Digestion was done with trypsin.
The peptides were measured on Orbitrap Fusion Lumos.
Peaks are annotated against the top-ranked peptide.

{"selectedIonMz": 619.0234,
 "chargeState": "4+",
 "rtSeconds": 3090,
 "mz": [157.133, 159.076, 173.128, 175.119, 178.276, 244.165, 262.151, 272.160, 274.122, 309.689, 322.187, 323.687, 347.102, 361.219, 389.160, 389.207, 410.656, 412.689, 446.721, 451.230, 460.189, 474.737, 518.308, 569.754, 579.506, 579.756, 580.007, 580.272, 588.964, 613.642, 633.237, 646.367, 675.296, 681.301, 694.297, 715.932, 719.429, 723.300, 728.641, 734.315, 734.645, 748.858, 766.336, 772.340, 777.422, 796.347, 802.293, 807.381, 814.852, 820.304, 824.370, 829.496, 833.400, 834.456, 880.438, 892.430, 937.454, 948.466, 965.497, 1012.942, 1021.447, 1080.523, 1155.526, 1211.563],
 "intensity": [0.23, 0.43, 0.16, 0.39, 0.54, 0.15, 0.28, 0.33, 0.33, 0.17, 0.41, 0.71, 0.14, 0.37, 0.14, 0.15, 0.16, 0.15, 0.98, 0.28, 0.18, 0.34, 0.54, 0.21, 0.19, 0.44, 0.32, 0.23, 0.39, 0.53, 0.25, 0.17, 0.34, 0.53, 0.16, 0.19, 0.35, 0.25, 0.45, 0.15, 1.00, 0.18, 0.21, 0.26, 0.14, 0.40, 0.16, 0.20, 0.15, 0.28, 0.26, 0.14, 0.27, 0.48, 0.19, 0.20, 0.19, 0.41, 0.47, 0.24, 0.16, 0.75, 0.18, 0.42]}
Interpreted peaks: 175.119 is y1, 322.187 is y2, 451.230 is y3, 580.272 is y4, 820.304 is y6, 410.656 is y6++, 460.189 is y7++, 633.237 is y10++, 814.852 is y13++, 1021.447 is y17++, 681.301 is y17+++, 734.645 is y18+++, 772.340 is y19+++, 579.506 is y19++++, 159.076 is b2, 272.160 is b3, 802.293 is y6-H2O, 1012.942 is y17-NH3++, 244.165 is a3, 347.102 is internal C(cam)GE, 579.756 is y19++++ isotope, 580.007 is y19++++ 2nd isotope
Top hit: SALC(cam)GEQVHILGC(cam)EVSEEEFR, carrying an aluminium ion in place of three protons (+23.958 Da) at an undetermined site, 90%
Neutral mass: 2472.064 Da